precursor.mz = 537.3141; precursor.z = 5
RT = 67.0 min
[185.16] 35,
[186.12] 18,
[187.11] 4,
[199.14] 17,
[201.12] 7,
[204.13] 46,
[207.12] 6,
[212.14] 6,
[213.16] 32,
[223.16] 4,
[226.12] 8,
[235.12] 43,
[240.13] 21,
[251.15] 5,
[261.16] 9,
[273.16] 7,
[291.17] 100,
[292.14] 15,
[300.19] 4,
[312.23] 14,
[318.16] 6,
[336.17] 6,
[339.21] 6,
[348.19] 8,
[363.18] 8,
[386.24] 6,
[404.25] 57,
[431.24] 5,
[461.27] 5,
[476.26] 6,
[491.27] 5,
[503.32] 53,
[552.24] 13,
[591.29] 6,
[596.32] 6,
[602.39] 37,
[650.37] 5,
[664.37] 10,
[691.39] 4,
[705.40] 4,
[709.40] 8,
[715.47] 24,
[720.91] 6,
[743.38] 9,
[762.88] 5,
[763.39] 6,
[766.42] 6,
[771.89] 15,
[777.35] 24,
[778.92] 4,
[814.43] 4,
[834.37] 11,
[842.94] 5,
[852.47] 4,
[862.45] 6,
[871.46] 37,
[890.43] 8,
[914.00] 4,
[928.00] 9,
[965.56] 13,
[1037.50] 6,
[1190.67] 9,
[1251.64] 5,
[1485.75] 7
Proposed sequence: AK[Carbamidomethyl]PHTIFLPQHIDADLILVVLSGK
P(correct): 0.45
Competing matches: AKPH[Carbamidomethyl]TIFLPQHIDADLILVVLSGK - 0.15; [Carbamidomethyl]-AKPHTIFLPQHIDADLILVVLSGK - 0.15
The peaks do not settle the modification site.
Observed mass: 2681.534 Da
Peak identities (top candidate): 185.16 = internal-LV-CO, 186.12 = y2-H2O, 187.11 = y2-NH3, 199.14 = internal-VV, 201.12 = internal-LS, 204.13 = y2, 207.12 = internal-PH-CO, 213.16 = internal-LV, 223.16 = internal-HI-CO, 226.12 = internal-PQ, 235.12 = internal-PH, 240.13 = b2-NH3, 251.15 = internal-HI, 273.16 = y3-H2O, 291.17 = y3, 300.19 = internal-VLS, 312.23 = internal-LVV, 318.16 = internal-PHT-H2O, 336.17 = internal-PHT, 339.21 = internal-LPQ, 363.18 = internal-PQH, 386.24 = y4-H2O, 404.25 = y4, 476.26 = internal-LPQH, 491.27 = b4, 503.32 = y5, 591.29 = internal-PQHID, 596.32 = internal-PHTIF, 602.39 = y6, 664.37 = b11(2+), 705.40 = b6, 709.40 = internal-PHTIFL, 715.47 = y7, 720.91 = b12(2+), 852.47 = b7, 862.45 = b15-H2O(2+), 871.46 = b15(2+), 928.00 = b16(2+), 965.56 = b8, 1190.67 = b10

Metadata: Peptides were generated by digestion with trypsin. Fragmentation = HCD.